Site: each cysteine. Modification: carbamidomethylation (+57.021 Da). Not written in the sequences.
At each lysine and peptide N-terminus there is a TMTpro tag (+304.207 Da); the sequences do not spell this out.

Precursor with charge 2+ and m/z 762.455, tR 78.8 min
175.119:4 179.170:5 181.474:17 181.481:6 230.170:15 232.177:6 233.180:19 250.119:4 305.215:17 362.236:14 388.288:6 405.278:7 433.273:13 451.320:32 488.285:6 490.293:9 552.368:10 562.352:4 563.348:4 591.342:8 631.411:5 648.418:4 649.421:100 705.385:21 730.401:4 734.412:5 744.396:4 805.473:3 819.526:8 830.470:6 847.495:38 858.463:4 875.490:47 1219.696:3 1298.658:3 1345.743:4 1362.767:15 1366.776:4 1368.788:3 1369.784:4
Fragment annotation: 305.22 intact tag, 362.24 b1, 405.28 a2, 433.27 b2, 451.32 y1, 490.29 b3, 552.37 y2, 563.35 a4, 591.34 b4, 631.41 y3-18, 649.42 y3, 705.39 b5, 744.40 b6-18, 819.53 y5, 847.50 a7, 858.46 b7-17, 875.49 b7
Rank 1: GAGTNGLPTK, probability 99%
Explained intensity: 69%
Backbone bonds with an ion: 8 of 9
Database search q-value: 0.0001
Protein: UPF0729 protein C18orf32 homolog (Q91WE4)
Position in protein: 52-61
Measured neutral mass: 1522.895 Da

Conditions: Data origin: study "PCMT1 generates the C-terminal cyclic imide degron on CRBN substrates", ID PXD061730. The study covers Homo sapiens and Mus musculus. Protease: trypsin. Fragmentation by HCD; spectra measured on Orbitrap Eclipse.